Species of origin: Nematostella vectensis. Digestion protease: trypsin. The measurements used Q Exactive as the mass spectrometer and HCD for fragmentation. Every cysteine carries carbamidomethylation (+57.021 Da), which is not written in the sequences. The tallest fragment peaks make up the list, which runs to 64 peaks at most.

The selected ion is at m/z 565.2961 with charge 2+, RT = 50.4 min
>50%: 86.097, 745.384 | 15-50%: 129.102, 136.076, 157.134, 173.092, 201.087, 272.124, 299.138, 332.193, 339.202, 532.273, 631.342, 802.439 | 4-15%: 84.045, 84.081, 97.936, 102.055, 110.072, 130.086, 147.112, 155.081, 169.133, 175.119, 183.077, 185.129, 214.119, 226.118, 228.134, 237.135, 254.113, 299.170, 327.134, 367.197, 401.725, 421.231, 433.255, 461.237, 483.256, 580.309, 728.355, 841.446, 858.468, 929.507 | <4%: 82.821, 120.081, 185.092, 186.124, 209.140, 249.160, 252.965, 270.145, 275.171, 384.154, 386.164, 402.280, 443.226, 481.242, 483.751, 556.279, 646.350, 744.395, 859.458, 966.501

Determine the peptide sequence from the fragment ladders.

The precursor, m/z 565.2961 with charge state 2+, has neutral mass 1128.578 Da.

y-ion series, C-terminus onward, starting at 19.018 (water plus a proton):
y1 147.112: +128.094 = K
y2 275.171: +128.059 = Q
y3 332.193: +57.022 = G
y4 461.237: +129.044 = E
y5 532.273: +71.036 = A
y6 631.342: +99.069 = V
y7 745.384: +114.042 = N
y8 858.468: +113.084 = L/I
y9 929.507: +71.039 = A
Between the last y ion and the whole peptide (MH+): 200.08 = possibly A + E

b series from the N-terminal end, starting value H+ (1.007):
b2 201.087: +200.080 = possibly A + E
b3 272.124: +71.037 = A

That gives {200.080}ALNVAEGQK; these steps do not settle the rest. Leu and Ile weigh the same, so both are written L.

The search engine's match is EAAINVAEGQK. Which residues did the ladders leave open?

200.080 Da is EA, whose residues add up to 200.080.
Its calculated mass is 1128.578 Da, and the precursor gives 1128.578.

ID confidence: 99%
Labelled peaks:
  84.045 immonium E-18
  84.081 immonium K-17
  86.097 immonium L/I
  102.055 a1
  129.102 y1-18
  130.086 y1-17
  147.112 y1
  157.134 int. AI-28
  173.092 a2
  183.077 b2-18
  185.129 int. AI
  186.124 int. NV-28
  201.087 b2
  214.119 int. NV
  228.134 int. IN
  254.113 b3-18
  272.124 b3
  275.171 y2
  299.170 int. AIN
  332.193 y3
  367.197 b4-18
  386.164 int. AEGQ
  443.226 y4-18
  461.237 y4
  481.242 b5-18
  532.273 y5
  580.309 b6-18
  631.342 y6
  728.355 y7-17
  745.384 y7
  841.446 y8-17
  858.468 y8
  929.507 y9